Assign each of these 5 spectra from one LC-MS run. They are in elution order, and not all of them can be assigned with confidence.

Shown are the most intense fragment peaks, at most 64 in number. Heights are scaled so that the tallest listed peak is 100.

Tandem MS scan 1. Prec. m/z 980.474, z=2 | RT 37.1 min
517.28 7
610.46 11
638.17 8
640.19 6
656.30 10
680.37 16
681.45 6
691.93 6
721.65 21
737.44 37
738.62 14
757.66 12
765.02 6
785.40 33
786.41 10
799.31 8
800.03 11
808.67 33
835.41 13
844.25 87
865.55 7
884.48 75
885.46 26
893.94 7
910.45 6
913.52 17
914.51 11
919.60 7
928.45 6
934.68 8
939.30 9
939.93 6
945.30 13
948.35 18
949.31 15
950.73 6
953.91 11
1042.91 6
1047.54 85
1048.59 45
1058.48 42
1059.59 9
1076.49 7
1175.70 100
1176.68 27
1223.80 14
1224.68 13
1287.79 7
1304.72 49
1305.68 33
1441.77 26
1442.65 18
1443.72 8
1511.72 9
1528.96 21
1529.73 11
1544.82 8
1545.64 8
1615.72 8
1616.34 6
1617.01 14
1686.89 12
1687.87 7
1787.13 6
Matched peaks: 517.28 (y5); 680.37 (y6); 737.44 (y7); 884.48 (y8); 1047.54 (y9); 1175.70 (y10); 1304.72 (y11); 1441.77 (y12); 721.65 (y12++); 1528.96 (y13); 765.02 (y13++); 1615.72 (y14); 808.67 (y14++); 1686.89 (y15); 844.25 (y15++); 656.30 (b6); 785.40 (b7); 913.52 (b8); 1076.49 (b9); 1443.72 (b12); 1544.82 (b13); 1287.79 (y11-NH3); 1511.72 (y13-NH3); 1058.48 (b9-H2O); 681.45 (y6 isotope); 738.62 (y7 isotope); 786.41 (b7 isotope); 885.46 (y8 isotope); 914.51 (b8 isotope); 1048.59 (y9 isotope); 1059.59 (b9-H2O isotope); 1176.68 (y10 isotope); 1305.68 (y11 isotope); 1442.65 (y12 isotope); 1545.64 (b13 isotope); 1687.87 (y15 isotope)
Sequences that fit: {"C[Propionamide]VASSHEKYFGYTGALR": "probable, 90%"}
PTMs: propionamide on C1; Elemental formula: C87H130N24O26S; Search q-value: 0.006

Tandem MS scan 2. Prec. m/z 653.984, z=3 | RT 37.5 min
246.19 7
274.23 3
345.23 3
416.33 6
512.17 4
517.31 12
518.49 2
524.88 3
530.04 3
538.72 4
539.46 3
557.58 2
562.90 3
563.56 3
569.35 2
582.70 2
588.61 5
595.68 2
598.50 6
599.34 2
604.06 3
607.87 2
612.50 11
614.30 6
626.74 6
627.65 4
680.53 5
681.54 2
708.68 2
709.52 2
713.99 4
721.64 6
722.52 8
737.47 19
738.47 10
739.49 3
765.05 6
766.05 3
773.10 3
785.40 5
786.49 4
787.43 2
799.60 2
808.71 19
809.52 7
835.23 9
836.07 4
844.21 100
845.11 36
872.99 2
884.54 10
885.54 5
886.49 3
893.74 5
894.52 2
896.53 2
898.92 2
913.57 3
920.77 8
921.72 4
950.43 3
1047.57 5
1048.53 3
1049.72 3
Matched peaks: 416.33 (y4); 517.31 (y5); 680.53 (y6); 737.47 (y7); 884.54 (y8); 1047.57 (y9); 765.05 (y13++); 808.71 (y14++); 844.21 (y15++); 274.23 (b2); 345.23 (b3); 785.40 (b7); 913.57 (b8); 612.50 (b10++); 722.52 (b12++); 773.10 (b13++); 835.23 (y15-H2O++); 246.19 (a2); 518.49 (y5 isotope); 681.54 (y6 isotope); 738.47 (y7 isotope); 885.54 (y8 isotope); 1048.53 (y9 isotope)
Sequences that fit: {"C[Propionamide]VASSHEKYFGYTGALR": "favoured, 75%"}

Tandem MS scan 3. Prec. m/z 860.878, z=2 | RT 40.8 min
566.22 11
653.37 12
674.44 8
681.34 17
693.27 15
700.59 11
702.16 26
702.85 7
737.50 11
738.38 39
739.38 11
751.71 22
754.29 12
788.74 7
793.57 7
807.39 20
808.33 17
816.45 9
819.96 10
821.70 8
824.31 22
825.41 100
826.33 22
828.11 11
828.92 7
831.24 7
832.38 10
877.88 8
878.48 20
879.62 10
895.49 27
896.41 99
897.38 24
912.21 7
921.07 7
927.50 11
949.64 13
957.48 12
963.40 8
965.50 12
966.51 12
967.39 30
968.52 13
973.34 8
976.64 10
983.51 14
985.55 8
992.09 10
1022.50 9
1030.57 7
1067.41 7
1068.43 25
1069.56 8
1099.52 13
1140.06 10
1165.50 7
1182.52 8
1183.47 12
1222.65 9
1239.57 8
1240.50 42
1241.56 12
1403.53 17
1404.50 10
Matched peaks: 566.22 (y5); 681.34 (y6); 738.38 (y7); 825.41 (y8); 896.41 (y9); 967.39 (y10); 1068.43 (y11); 1183.47 (y12); 1240.50 (y13); 1403.53 (y14); 653.37 (b6); 754.29 (b7); 983.51 (b10); 1165.50 (y12-H2O); 965.50 (b10-H2O); 1022.50 (b11-H2O); 807.39 (b8-H2O or y8-H2O); 878.48 (b9-H2O or y9-H2O); 739.38 (y7 isotope); 826.33 (y8 isotope); 897.38 (y9 isotope); 968.52 (y10 isotope); 1069.56 (y11 isotope); 1241.56 (y13 isotope); 1404.50 (y14 isotope)
Sequences that fit: {"FAVYGDTAASGN[Deamidated]NM[Oxidation]TGK": "favoured, 75%", "FAVYGDTAASGNN[Deamidated]M[Oxidation]TGK": "outside chance, 20%"}

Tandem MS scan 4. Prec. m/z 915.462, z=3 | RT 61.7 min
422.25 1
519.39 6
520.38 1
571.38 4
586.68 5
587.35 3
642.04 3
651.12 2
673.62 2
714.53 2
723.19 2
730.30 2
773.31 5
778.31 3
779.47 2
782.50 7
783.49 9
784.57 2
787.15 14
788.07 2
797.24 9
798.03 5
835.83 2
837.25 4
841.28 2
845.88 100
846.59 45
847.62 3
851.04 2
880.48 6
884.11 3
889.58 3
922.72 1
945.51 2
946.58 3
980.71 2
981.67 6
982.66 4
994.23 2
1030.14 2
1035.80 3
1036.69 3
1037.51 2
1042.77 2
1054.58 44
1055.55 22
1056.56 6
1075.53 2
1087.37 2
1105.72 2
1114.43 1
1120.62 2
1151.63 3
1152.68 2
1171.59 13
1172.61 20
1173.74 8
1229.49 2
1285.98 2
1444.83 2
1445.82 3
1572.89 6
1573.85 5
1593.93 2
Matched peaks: 571.38 (y5); 783.49 (y7); 946.58 (y8); 1075.53 (y9); 1172.61 (y10); 1593.93 (y14); 797.24 (y14++); 845.88 (y15++); 773.31 (b7); 1054.58 (b10); 1151.63 (b11); 1444.83 (b14); 1572.89 (b15); 787.15 (b15++); 981.67 (b18++); 1030.14 (b19++); 784.57 (y7 isotope); 1055.55 (b10 isotope); 1152.68 (b11 isotope); 1173.74 (y10 isotope); 1573.85 (b15 isotope)
Sequences that fit: {"YSLGNHTPALPPPVQPEYPN[Deamidated]GPEIR": "probable, 90%"}
PTMs: deamidation on N20; Elemental formula: C125H186N32O38; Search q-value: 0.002

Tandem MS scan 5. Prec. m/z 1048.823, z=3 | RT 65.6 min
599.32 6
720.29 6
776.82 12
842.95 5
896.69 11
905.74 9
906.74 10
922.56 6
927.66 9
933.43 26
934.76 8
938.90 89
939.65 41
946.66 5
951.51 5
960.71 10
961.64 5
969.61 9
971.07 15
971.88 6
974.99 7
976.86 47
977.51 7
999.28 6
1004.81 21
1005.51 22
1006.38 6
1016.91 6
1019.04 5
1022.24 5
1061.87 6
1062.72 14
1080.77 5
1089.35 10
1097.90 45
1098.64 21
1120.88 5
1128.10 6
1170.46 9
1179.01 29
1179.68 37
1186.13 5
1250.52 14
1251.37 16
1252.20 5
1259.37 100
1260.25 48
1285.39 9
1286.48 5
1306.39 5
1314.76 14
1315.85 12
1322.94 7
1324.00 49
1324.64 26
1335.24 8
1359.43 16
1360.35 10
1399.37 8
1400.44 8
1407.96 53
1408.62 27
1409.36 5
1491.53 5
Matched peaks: 946.66 (y8); 1324.64 (y11); 776.82 (y13++); 905.74 (y15++); 969.61 (y16++); 1097.90 (y19++); 1179.01 (y20++); 1259.37 (y21++); 1324.00 (y22++); 1359.43 (y23++); 906.74 (y23+++); 1407.96 (y24++); 938.90 (y24+++); 976.86 (y25+++); 951.51 (b8); 1022.24 (b9); 974.99 (b17++); 1400.44 (b24++); 896.69 (y15-H2O++); 960.71 (y16-H2O++); 1314.76 (y22-H2O++); 1005.51 (y17++ or b9-NH3)
Sequences that fit: {"TDNPAEC[Carbamidomethyl]YANAQEQLN[Deamidated]QHIKETQDVVK": "uncertain, 55%", "TDNPAEC[Carbamidomethyl]YANAQEQ[Deamidated]LNQHIKETQDVVK": "outside chance, 15%", "TDNPAEC[Carbamidomethyl]YANAQEQLNQ[Deamidated]HIKETQDVVK": "outside chance, 5%", "TDNPAEC[Carbamidomethyl]YANAQEQLNQHIKETQ[Deamidated]DVVK": "outside chance, 5%"}

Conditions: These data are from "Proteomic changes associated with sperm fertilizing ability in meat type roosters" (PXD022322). In terms of species, the sample is from Gallus gallus. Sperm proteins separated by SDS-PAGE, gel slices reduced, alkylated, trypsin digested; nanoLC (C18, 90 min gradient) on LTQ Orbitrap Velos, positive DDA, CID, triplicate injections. Experimental condition: material: spermatozoa. Protease for the digest: trypsin. Recorded on LTQ Orbitrap Velos. MS2 resolution: low (0.5 m/z tolerance).